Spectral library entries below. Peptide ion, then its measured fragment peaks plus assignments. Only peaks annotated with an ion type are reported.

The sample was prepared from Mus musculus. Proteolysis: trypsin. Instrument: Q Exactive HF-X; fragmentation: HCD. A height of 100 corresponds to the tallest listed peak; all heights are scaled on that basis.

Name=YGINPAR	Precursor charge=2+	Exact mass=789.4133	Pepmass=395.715
mz:136.08 int:100 (Imm-Y) / mz:158.09 int:8 (y1-NH3+) / mz:175.12 int:45 (y1+) / mz:193.10 int:42 (a2+) / mz:221.09 int:12 (b2+) / mz:343.21 int:20 (y3+) / mz:457.25 int:28 (y4+) / mz:570.34 int:15 (y5+) / mz:627.36 int:37 (y6+)
//
Confidence: 98%

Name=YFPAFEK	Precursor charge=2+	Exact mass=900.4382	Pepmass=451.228
mz:102.06 int:9 (Imm-E) / mz:120.08 int:53 (Imm-F) / mz:129.10 int:15 (y1-H2O+) / mz:130.09 int:6 (y1-NH3+) / mz:136.08 int:100 (Imm-Y) / mz:147.11 int:11 (y1+) / mz:276.16 int:7 (y2+) / mz:283.14 int:91 (a2+) / mz:296.16 int:24 (y5++) / mz:311.14 int:7 (b2+)
mz:316.17 int:13 (int FPA) / mz:361.18 int:26 (y6-NH3++) / mz:423.22 int:17 (y3+) / mz:445.21 int:15 (int PAFE) / mz:591.31 int:80 (y5+)
//
Confidence: 99%

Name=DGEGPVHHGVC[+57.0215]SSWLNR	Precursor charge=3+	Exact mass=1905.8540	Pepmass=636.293
mz:102.06 int:33 (Imm-E) / mz:110.07 int:19 (Imm-H) / mz:133.04 int:15 (Imm-C(cam)) / mz:145.06 int:19 (a2+) / mz:159.09 int:21 (Imm-W) / mz:173.06 int:39 (b2+) / mz:175.12 int:20 (y1+) / mz:187.07 int:16 (int GE) / mz:274.10 int:11 (a3+) / mz:284.09 int:12 (b3-H2O+)
mz:302.10 int:21 (b3+) / mz:402.25 int:21 (y3+) / mz:443.70 int:12 (b9++) / mz:528.27 int:10 (int PVHHG) / mz:535.93 int:27 (y14+++) / mz:588.33 int:22 (y4+) / mz:597.95 int:29 (y16+++) / mz:608.29 int:18 (y10++) / mz:630.29 int:26 (prec-H2O+++) / mz:675.36 int:26 (y5+)
mz:676.82 int:36 (y11++) / mz:762.39 int:38 (y6+) / mz:774.88 int:45 (y13++) / mz:803.39 int:100 (y14++) / mz:867.91 int:11 (y15++) / mz:922.42 int:40 (y7+) / mz:1078.51 int:24 (y9+) / mz:1215.58 int:16 (y10+)
//
Confidence: 99%

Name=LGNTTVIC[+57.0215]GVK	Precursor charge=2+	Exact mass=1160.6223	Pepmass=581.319
mz:129.10 int:100 (y1-H2O+) / mz:130.09 int:8 (y1-NH3+) / mz:143.12 int:6 (a2+) / mz:147.11 int:22 (y1+) / mz:171.11 int:17 (b2+) / mz:285.16 int:12 (b3+) / mz:303.20 int:8 (y3+) / mz:386.20 int:4 (b4+) / mz:463.24 int:18 (y4+) / mz:487.26 int:9 (y9-H2O++)
mz:487.76 int:8 (y9-NH3++) / mz:516.26 int:4 (y10-NH3++) / mz:576.32 int:24 (y5+) / mz:675.39 int:27 (y6+) / mz:776.44 int:29 (y7+) / mz:860.45 int:8 (y8-NH3+) / mz:877.48 int:15 (y8+) / mz:1031.52 int:6 (y10-NH3+) / mz:1048.55 int:19 (y10+)
//
Confidence: 99%

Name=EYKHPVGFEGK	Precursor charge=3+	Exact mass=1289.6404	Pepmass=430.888
mz:102.06 int:23 (a1+) / mz:110.07 int:29 (Imm-H) / mz:120.08 int:48 (Imm-F) / mz:129.10 int:100 (y1-H2O+) / mz:130.09 int:17 (y1-NH3+) / mz:136.08 int:13 (Imm-Y) / mz:147.11 int:17 (y1+) / mz:169.13 int:48 (int PV-CO) / mz:177.10 int:14 (int GF-CO) / mz:186.12 int:12 (y2-H2O+)
mz:197.13 int:15 (int PV) / mz:204.13 int:59 (y2+) / mz:205.10 int:13 (int GF) / mz:265.12 int:11 (a2+) / mz:270.63 int:11 (b4-H2O++) / mz:315.17 int:9 (y3-H2O+) / mz:333.18 int:9 (y3+) / mz:367.20 int:53 (y7++) / mz:387.87 int:6 (y10+++) / mz:424.88 int:51 (prec-H2O+++)
mz:435.73 int:5 (y8++) / mz:480.25 int:5 (y4+) / mz:530.26 int:7 (int PVGFE) / mz:537.27 int:82 (y5+) / mz:540.26 int:30 (b4-H2O+) / mz:636.34 int:25 (y6+) / mz:733.39 int:21 (y7+) / mz:793.40 int:6 (b7-H2O+) / mz:940.46 int:6 (b8-H2O+)
//
Confidence: 99%